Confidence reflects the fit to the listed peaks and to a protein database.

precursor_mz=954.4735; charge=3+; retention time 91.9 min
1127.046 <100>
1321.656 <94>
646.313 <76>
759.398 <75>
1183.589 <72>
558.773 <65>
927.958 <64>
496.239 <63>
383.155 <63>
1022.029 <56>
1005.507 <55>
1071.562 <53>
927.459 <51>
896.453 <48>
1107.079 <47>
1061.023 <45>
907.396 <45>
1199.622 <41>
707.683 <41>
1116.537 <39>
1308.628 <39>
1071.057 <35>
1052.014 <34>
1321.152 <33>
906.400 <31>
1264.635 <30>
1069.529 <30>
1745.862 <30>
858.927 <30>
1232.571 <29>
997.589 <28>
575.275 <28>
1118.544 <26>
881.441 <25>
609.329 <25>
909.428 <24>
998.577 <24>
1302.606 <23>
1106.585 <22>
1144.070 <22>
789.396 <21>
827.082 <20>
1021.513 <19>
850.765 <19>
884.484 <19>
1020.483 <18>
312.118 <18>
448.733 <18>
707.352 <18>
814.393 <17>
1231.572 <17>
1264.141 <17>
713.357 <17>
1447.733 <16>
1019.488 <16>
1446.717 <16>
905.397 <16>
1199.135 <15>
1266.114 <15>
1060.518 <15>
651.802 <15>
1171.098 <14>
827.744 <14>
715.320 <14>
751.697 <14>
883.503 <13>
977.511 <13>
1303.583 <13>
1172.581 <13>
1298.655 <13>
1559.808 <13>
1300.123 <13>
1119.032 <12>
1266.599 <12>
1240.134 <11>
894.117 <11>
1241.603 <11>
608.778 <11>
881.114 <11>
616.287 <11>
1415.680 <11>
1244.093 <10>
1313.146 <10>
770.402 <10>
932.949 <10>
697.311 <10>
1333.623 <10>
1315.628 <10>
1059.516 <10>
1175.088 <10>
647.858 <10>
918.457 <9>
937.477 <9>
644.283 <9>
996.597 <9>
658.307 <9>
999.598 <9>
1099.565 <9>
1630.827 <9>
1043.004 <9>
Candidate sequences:
1. [Gln->pyro-Glu]-QAEALLDQGVHSTIIADGYHLAAEEAR, probability 0.99
PTMs: cyclisation to pyroglutamate on the N-terminus | Chemical formula: C124H193N35O43 | Precursor mass error: -0.2 ppm | Explained intensity: 55% | Bonds covered: 22 of 26 | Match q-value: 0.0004 | Measured neutral mass: 2860.399 Da | Order not fixed by the main ion series: Q1-E3, A23-E24, A26-R27
Assigned peaks: 312.12 [b3]; 383.16 [b4]; 448.73 [y8^2+]; 496.24 [b5]; 558.77 [y10^2+]; 575.28 [y5]; 609.33 [b6]; 616.29 [y11^2+]; 646.31 [y6]; 651.80 [y12^2+]; 658.31 [b13-H2O^2+]; 759.40 [y7]; 850.77 [y24^3+]; 858.93 [y16^2+]; 896.45 [y8]; 909.43 [b9]; 918.46 [y17-H2O^2+]; 927.46 [y17^2+]; 927.96 [y17^2+ isotope]; 1005.51 [y19^2+]; 1043.00 [b20-H2O^2+]; 1052.01 [b20^2+]; 1059.52 [y9]; 1060.52 [y20-H2O^2+]; 1061.02 [y20-NH3^2+]; 1069.53 [y20^2+]; 1116.54 [y10]; 1118.54 [y21-NH3^2+]; 1127.05 [y21^2+]; 1144.07 [b22^2+]; 1175.09 [y22-NH3^2+]; 1183.59 [y22^2+]; 1231.57 [y11]; 1232.57 [b12]; 1240.13 [y23^2+]; 1244.09 [b24^2+]; 1300.12 [b25-NH3^2+]; 1302.61 [y12]; 1308.63 [b25^2+]; 1315.63 [b13-H2O]; 1333.62 [b13]; 1415.68 [y13]; 1446.72 [b14]; 1559.81 [b15]; 1630.83 [b16]; 1745.86 [b17]

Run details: Digest: trypsin. MS2 spectra: CID, acquired on LTQ Orbitrap Velos.